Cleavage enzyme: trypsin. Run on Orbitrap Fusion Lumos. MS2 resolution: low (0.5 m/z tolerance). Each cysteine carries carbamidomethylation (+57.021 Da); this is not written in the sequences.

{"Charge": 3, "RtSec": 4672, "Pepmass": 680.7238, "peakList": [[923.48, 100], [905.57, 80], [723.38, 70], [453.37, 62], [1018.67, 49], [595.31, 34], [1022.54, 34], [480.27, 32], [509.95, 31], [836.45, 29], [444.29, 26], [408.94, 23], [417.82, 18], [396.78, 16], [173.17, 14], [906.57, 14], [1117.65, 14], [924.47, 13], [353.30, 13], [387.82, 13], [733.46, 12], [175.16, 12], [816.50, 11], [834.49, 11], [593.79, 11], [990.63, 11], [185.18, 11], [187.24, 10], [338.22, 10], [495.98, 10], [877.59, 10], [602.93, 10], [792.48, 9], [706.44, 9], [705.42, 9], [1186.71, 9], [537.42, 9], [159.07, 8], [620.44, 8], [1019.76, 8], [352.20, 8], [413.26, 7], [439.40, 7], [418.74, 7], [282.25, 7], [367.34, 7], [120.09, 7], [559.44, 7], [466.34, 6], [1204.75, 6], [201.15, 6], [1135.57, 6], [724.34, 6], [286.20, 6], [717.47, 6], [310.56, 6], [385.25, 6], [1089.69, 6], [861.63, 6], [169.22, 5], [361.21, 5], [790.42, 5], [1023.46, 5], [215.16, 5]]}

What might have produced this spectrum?
LPVRPAVTALVSIQDAAYR
Certainty: 99%
Alternatives: -

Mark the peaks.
[(923.48, "y8"), (905.57, "b9"), (723.38, "y6"), (453.37, "b9(2+)"), (1018.67, "b10"), (595.31, "y5"), (1022.54, "y9"), (480.27, "y4"), (509.95, "b10(2+)"), (836.45, "y7"), (444.29, "b9-18(2+)"), (417.82, "b8(2+)"), (906.57, "b9+i"), (1117.65, "b11 or y10-18"), (924.47, "y8+i"), (733.46, "b7"), (175.16, "y1"), (816.50, "b16(2+) or b8-18"), (834.49, "b8"), (593.79, "b12-18(2+)"), (338.22, "y2"), (602.93, "b12(2+)"), (705.42, "y6-18 or a7"), (1186.71, "b12-18"), (1019.76, "b10+i"), (367.34, "b7(2+)"), (466.34, "b4"), (1204.75, "b12"), (1135.57, "y10"), (724.34, "y6+i"), (1023.46, "y9+i")]

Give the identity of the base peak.
The identity of the m/z 923.48 peak is y8: the last 8 residues (SIQDAAYR), charge 1+.

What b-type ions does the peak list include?
b4, b7, b8, b9, b10 and b12.